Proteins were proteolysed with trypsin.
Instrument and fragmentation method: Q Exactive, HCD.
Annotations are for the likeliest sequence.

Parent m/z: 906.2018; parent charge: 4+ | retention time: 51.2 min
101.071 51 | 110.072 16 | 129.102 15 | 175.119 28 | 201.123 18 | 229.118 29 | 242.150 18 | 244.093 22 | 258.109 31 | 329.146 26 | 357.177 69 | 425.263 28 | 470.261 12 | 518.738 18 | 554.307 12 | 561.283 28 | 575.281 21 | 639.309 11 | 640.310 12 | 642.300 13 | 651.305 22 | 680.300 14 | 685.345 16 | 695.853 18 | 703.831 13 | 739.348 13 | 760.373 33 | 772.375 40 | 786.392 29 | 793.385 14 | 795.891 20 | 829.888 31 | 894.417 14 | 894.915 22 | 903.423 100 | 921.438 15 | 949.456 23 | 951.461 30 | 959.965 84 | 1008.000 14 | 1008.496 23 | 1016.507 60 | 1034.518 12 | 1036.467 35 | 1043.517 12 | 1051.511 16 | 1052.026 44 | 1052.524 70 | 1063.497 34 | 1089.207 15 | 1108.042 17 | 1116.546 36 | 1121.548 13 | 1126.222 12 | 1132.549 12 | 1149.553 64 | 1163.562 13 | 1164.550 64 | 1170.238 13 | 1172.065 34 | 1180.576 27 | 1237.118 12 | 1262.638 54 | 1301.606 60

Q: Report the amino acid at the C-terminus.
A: Arginine, written R.

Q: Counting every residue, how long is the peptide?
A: It contains 30 residues.

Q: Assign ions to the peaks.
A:
ion	m/z
y1+	175.119
y3+	425.263
y4+	554.307
y5+	685.345
y6+	786.392
y7+	949.456
y8+	1063.497
y9+	1164.550
y10+	1301.606
y10++	651.305
y12++	772.375
y13++	829.888
y14++	903.423
y15++	959.965
y15+++	640.310
y16++	1016.507
y17++	1052.026
y18++	1116.546
y19++	1180.576
y20++	1237.118
y25+++	1008.496
y26+++	1051.511
y27+++	1089.207
y29+++	1170.238
b2+	229.118
b3+	357.177
b4+	470.261
b9+	1036.467
b9++	518.738
b10+	1149.553
b10++	575.281
b11+	1262.638
b12++	695.853
b13++	760.373
b14++	795.891
y10-H2O++	642.300
y14-H2O++	894.417
y14-NH3++	894.915
y16-NH3++	1008.000
y17-NH3++	1043.517
y18-NH3++	1108.042
y19-NH3++	1172.065
a2+	201.123
internal QL	242.150
internal DQ	244.093
internal QE	258.109
internal QEA	329.146
imm(Q)	101.071
imm(H)	110.072
y17++ isotope	1052.524

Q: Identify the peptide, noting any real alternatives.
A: IDQLEGDHQLIQEALIFDNKHTNYTMEHIR (99%)

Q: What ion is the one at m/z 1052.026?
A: m/z 1052.026 is assigned as y17++, that is, the last 17 residues (ALIFDNKHTNYTMEHIR), charge 2+.

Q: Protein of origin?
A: Alpha-actinin-1 (ACTN1, P12814), residues 685 to 714.